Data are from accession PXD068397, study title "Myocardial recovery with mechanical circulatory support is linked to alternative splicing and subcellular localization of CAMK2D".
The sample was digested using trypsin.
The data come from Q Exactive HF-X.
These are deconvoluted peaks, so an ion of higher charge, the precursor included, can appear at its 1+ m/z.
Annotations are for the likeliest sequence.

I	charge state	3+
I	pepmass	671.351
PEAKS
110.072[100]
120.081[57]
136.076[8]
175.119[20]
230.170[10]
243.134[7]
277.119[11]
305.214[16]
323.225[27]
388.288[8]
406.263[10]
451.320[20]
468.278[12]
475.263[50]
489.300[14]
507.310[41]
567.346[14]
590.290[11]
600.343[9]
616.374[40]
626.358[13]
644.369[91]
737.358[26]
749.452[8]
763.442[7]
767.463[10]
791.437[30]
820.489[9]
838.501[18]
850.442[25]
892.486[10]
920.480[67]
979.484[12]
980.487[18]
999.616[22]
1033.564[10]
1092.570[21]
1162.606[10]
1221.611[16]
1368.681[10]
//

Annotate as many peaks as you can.
110.072 [immonium H]; 120.081 [immonium F]; 175.119 [y1]; 243.134 [internal EI]; 277.119 [internal FE]; 305.214 [cleaved tag]; 406.263 [b1]; 475.263 [y4]; 489.300 [b2-H2O]; 507.310 [b2]; 590.290 [y5]; 616.374 [a3]; 626.358 [b3-H2O]; 644.369 [b3]; 737.358 [y6]; 763.442 [a4]; 791.437 [b4]; 850.442 [y7]; 892.486 [a5]; 920.480 [b5]; 979.484 [y8]; 1033.564 [b6]; 1092.570 [y9]; 1162.606 [b7]; 1221.611 [y10]; 1368.681 [y11]

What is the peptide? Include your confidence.
* (tmtpro)-TTHFEIEIFDAQTR (99%)